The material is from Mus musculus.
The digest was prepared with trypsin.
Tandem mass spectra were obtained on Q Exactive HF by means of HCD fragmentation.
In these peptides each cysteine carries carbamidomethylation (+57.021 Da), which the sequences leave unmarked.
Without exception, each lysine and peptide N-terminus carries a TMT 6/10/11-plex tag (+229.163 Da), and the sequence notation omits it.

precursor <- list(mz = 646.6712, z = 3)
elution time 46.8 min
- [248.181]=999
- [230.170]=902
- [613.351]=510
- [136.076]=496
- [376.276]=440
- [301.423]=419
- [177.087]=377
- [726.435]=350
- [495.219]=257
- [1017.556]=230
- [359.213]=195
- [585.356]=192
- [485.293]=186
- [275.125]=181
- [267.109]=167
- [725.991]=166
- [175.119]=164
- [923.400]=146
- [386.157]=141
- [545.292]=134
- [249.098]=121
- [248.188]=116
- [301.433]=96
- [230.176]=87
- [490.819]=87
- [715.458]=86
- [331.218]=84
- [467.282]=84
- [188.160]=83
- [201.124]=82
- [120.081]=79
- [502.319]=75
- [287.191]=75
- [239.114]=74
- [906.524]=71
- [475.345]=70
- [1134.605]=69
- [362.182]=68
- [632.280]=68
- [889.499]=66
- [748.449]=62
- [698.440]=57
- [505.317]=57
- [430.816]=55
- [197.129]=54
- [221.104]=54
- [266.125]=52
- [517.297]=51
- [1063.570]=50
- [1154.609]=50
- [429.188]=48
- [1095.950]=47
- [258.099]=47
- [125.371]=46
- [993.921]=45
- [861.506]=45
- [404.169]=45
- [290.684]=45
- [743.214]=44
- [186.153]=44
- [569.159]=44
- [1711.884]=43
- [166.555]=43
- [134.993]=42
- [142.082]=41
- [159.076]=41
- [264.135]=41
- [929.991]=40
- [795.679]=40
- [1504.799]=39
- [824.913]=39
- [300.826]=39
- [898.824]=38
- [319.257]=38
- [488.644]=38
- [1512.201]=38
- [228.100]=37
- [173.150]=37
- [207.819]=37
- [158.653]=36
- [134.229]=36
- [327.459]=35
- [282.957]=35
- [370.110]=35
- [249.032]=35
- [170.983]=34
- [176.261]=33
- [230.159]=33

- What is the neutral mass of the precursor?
  1936.992 Da, i.e. (m/z − 1.00728) × 3.

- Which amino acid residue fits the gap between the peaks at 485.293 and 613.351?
  Taking the difference yields 128.058, in agreement with glutamine (Q), residue mass 128.059.

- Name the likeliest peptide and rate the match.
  {"GPTQIYQHHELDLSA": "confident, 99%"}

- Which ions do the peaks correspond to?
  [(177.09, "y2+"), (287.19, "b1+"), (485.29, "b3+"), (613.35, "b4+"), (726.44, "b5+"), (889.50, "b6+"), (1017.56, "b7+"), (1154.61, "b8+"), (824.91, "b12++"), (159.08, "y2-H2O+"), (467.28, "b3-H2O+"), (585.36, "a4+"), (698.44, "a5+"), (861.51, "a6+"), (386.16, "internal HHE-H2O"), (404.17, "internal HHE"), (429.19, "internal YQH"), (495.22, "internal HELD"), (136.08, "imm. Y"), (230.17, "intact tag")]

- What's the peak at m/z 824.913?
  m/z 824.913 represents b12++, namely the first 12 residues (GPTQIYQHHELD), charge 2+.

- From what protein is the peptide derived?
  Leucine-rich repeat LGI family member 4 (Lgi4, Q8K1S1), residues 523 to 537.

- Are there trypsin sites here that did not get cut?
  Missed sites: 0.